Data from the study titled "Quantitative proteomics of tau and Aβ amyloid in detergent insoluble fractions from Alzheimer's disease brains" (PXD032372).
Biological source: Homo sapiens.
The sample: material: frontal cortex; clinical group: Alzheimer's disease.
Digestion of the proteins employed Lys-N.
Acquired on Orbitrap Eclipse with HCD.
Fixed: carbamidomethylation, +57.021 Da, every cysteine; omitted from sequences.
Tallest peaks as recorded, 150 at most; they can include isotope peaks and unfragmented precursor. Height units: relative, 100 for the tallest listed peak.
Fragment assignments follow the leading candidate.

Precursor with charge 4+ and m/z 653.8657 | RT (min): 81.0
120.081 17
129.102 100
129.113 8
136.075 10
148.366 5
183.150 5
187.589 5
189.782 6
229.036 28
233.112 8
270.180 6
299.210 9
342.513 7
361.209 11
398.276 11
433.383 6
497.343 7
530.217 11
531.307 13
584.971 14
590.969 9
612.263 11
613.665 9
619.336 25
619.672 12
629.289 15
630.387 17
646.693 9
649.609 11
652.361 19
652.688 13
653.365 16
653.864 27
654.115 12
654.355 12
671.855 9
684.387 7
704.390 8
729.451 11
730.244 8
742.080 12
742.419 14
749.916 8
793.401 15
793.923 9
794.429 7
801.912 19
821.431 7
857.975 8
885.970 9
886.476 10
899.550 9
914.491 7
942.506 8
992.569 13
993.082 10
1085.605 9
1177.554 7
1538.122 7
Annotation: 233.112 y2; 361.209 y3; 531.307 y5; 630.387 y6; 729.451 y7; 899.550 y9; 992.569 y18^2; 530.217 b5; 629.289 b6; 671.855 b12^2; 793.401 b14^2; 885.970 b16^2; 590.969 b16^3; 942.506 b17^2; 612.263 b6-NH3; 649.609 parent-NH3^4; 653.864 parent^4; 270.180 int. GIV; 398.276 int. KGIV; 120.081 immonium F; 129.113 immonium R; 654.115 parent^4 iso1; 886.476 b16^2 iso1
Peptide: KDDNGVPFVRTIQDKGIVVGIKVD
Confidence: 90%
Also possible: none found
Theoretical neutral mass: 2611.4334 Da | Precursor mass error: +0.1 ppm | Matched intensity: 37% | Bonds covered: 11 of 23 | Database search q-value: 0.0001 | From protein: Fructose-bisphosphate aldolase C (ALDOC, P09972) | Organism: Homo sapiens | Residues the ladder does not order: K1-G5, P7-I12, Q13-D14, G20-I21, V23-D24